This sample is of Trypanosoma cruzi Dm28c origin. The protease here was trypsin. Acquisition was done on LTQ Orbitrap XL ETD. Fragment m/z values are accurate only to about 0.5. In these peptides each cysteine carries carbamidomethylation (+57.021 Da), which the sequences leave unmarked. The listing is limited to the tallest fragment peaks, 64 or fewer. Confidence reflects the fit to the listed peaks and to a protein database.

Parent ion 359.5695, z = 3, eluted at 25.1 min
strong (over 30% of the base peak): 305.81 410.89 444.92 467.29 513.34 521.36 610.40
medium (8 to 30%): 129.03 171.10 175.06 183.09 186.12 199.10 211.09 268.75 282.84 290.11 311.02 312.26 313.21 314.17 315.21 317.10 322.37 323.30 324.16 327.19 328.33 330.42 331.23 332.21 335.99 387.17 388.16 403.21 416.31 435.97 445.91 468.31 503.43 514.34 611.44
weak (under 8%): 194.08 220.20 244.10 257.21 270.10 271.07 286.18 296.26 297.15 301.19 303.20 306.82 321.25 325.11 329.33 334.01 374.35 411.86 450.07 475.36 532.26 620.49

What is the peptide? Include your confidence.
AGKPLPPLKR - near certain, 99%

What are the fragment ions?
- 305.81: y(5)(2+)
- 410.89: y(7)(2+)
- 513.34: y(4)
- 467.29: b(5)
- 610.40: y(5)
- 129.03: b(2)
- 331.23: b(7)(2+)
- 514.34: y(4) M+1
- 282.84: b(6)(2+)
- 503.43: y(9)(2+)
- 416.31: y(3)
- 175.06: y(1)
- 468.31: b(5) M+1
- 611.44: y(5) M+1
- 322.37: b(7)-H2O(2+)
- 303.20: y(2)
- 286.18: y(2)-NH3

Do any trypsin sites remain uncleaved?
1: after K9.

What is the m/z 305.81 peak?
For m/z 305.81, the assignment is y(5)(2+): the last 5 residues (PPLKR), charge 2+.

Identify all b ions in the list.
b2, b5, b6 and b7.